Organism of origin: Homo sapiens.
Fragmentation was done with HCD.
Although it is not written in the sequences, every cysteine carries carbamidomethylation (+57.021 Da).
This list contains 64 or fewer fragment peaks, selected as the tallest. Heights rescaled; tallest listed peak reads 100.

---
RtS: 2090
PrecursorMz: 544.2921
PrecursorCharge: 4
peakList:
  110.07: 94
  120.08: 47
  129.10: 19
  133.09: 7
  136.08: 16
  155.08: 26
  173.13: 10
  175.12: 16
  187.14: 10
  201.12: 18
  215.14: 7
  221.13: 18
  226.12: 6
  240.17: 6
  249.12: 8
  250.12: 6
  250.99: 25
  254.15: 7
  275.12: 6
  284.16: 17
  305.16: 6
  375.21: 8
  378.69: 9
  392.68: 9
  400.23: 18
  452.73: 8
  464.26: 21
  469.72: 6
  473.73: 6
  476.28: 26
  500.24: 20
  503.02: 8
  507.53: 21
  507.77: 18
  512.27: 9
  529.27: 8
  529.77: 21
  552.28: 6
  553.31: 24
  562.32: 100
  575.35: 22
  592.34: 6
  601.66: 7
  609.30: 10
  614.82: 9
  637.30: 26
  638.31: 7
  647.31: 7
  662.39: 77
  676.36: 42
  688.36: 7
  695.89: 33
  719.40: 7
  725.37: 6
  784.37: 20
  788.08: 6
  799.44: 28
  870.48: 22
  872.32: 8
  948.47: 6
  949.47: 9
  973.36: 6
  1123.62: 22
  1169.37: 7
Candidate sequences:
1. FPQHHHPGIPGVAHSVISTR (prob. 99%)
Mods: none; Molecular formula: C98H148N32O25; Precursor mass error: +4.6 ppm; Cleavages seen: 11 of 19; Species: Homo sapiens; Observed mass: 2173.139 Da
Matched peaks: 110.07: imm H, 120.08: imm F, 155.08: internal PG, 173.13: internal IS-28, 175.12: y1, 201.12: internal IS, 226.12: internal PQ, 254.15: internal PGV, 275.12: internal HH, 375.21: y11^3, 392.68: b6^2, 400.23: y7^2, 464.26: y14^3, 469.72: b8^2, 476.28: y4, 500.24: internal PQHH, 507.53: y19^4, 507.77: y19^4 M+1, 553.31: y11-18^2, 562.32: y11^2, 575.35: y5, 637.30: internal PQHHH, 647.31: b5, 662.39: y6, 676.36: y19^3, 688.36: b13^2, 695.89: y14^2, 784.37: b6, 799.44: y7, 870.48: y8, 1123.62: y11